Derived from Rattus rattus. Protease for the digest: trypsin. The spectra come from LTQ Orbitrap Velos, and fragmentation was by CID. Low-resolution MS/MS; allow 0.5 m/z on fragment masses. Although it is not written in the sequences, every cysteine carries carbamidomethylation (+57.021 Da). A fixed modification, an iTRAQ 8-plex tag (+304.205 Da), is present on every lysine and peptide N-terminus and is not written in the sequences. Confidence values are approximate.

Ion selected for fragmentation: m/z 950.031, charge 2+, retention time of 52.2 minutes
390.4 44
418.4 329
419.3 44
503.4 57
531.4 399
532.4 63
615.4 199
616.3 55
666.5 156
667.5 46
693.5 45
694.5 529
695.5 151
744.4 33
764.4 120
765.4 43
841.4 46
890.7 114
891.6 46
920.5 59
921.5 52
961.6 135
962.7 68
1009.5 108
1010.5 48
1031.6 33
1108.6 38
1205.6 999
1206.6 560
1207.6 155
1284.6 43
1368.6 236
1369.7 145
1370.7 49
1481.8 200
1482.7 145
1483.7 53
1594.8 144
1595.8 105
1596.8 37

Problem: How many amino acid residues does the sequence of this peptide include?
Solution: Length: 14 residues.

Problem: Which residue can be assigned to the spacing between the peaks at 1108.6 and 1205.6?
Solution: Measured gap 97.0 versus residue mass 97.1: a match to proline (P).

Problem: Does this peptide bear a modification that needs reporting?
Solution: No modification to report.

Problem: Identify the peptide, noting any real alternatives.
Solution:
1. LLYPVAPPEPVEDR: 99%

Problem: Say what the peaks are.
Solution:
- 1205.6: y(11)+
- 1206.6: y(11)+ iso1
- 694.5: b(3)+
- 531.4: b(2)+
- 418.4: b(1)+
- 1368.6: y(12)+
- 1481.8: y(13)+
- 615.4: y(5)+
- 666.5: a(3)+
- 695.5: b(3)+ iso1
- 1482.7: y(13)+ iso1
- 1369.7: y(12)+ iso1
- 961.6: b(6)+
- 890.7: b(5)+
- 1009.5: y(9)+
- 962.7: b(6)+ iso1
- 532.4: b(2)+ iso1
- 920.5: y(8)-H2O+
- 503.4: a(2)+
- 616.3: y(5)+ iso1
- 1010.5: y(9)+ iso1
- 841.4: y(7)+
- 891.6: b(5)+ iso1
- 390.4: a(1)+
- 1284.6: b(9)+
- 1108.6: y(10)+
- 744.4: y(6)+